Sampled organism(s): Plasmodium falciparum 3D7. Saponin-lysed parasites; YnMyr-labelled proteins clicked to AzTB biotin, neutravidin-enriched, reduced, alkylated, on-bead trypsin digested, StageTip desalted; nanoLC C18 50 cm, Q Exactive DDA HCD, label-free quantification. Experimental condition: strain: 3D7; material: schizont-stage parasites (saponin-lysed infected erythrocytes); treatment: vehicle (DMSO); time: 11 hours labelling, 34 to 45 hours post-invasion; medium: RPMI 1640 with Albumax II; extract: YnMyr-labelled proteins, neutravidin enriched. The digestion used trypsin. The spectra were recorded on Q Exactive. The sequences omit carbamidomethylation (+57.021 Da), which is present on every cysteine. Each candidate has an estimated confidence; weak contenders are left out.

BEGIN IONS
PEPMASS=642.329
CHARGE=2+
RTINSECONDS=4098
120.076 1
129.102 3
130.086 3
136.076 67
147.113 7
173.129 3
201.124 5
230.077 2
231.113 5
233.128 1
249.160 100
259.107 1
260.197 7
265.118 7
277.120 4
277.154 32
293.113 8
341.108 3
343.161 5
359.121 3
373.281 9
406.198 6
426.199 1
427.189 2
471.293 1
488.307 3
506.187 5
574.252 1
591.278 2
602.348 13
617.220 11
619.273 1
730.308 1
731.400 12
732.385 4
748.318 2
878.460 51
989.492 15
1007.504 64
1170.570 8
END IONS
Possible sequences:
  LYEFENDLLK: 99%
Modifications: none
Elemental formula: C60H90N12O19
Bond coverage: 9 of 9
Protein: Rhoptry-associated protein 1 (PF3D7_1410400, Q8ILZ1)
Precursor neutral mass: 1282.643 Da
Order not fixed by the main ion series: none
Matched peaks: y_1-H2O 129.102; y_1-NH3 130.086; immonium Y 136.076; y_1 147.113; internal ND 230.077; a_2 249.160; internal EF-H2O 259.107; y_2 260.197; internal YE-CO 265.118; internal EF 277.120; b_2 277.154; internal YE 293.113; internal END-H2O 341.108; internal NDL 343.161; internal END 359.121; y_3 373.281; b_3 406.198; y_4 488.307; internal FEND 506.187; y_5 602.348; y_6 731.400; y_7 878.460; y_8-H2O 989.492; y_8 1007.504; y_9 1170.570